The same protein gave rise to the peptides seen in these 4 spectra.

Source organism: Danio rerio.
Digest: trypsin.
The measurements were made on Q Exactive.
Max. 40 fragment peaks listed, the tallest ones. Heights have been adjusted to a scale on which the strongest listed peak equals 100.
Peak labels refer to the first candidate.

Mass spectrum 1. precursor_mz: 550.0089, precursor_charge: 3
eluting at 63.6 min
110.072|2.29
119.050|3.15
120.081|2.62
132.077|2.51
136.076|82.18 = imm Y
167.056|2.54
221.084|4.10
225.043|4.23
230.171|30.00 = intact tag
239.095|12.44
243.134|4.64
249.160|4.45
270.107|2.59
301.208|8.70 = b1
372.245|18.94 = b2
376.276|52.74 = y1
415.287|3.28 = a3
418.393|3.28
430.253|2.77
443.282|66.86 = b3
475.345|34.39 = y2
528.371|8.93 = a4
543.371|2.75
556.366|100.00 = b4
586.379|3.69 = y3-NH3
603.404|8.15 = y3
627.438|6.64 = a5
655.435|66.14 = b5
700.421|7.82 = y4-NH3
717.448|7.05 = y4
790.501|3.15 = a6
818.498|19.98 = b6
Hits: {"(tmt)-AAALVYLNQVK(tmt)": "very strong"}

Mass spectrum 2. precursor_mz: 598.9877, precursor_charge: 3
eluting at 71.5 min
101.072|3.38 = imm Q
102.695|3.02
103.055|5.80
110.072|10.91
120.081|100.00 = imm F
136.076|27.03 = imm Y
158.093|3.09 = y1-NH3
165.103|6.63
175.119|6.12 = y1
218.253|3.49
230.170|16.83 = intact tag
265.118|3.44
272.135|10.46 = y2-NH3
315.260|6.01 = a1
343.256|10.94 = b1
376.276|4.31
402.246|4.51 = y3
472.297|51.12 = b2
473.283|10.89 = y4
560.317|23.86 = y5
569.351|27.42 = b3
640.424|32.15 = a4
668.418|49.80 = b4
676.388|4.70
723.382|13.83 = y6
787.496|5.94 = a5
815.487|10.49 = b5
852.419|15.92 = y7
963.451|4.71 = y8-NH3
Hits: {"(tmt)-LEPVFQEYSALNR": "very strong"}

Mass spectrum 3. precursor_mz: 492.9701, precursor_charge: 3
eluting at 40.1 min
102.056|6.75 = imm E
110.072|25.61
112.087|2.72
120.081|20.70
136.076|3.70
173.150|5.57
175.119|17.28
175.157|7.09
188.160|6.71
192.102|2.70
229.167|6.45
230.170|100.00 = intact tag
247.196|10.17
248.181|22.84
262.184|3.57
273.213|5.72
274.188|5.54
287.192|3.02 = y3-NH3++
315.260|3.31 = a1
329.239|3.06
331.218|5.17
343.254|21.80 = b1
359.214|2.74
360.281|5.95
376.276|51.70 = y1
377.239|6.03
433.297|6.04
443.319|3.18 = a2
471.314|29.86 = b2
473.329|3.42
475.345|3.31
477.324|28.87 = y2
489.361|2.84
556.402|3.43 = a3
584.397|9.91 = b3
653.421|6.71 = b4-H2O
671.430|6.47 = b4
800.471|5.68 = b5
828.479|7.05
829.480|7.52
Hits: {"(tmt)-LQLSESLTK(tmt)": "very strong"}

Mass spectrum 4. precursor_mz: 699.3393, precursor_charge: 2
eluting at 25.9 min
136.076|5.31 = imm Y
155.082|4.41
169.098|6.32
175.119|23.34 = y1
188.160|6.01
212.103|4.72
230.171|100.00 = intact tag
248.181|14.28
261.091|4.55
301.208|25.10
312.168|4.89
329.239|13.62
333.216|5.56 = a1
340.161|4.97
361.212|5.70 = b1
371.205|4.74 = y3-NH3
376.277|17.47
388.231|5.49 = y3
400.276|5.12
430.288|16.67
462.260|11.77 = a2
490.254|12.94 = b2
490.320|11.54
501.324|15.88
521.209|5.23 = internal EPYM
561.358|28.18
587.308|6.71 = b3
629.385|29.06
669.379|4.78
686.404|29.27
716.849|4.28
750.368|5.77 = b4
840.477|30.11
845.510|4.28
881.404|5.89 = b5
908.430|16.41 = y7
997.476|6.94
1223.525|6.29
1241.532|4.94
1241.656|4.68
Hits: {"(tmt)-MEPYMENVR": "very strong"}

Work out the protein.
Apolipoprotein A-Ia (apoa1a, O42363).

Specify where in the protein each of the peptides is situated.
AAALVYLNQVK (34-44), LQLSESLTK (64-72), LEPVFQEYSALNR (139-151), MEPYMENVR (238-246).

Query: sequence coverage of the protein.
42 of the 262 residues, or 16%.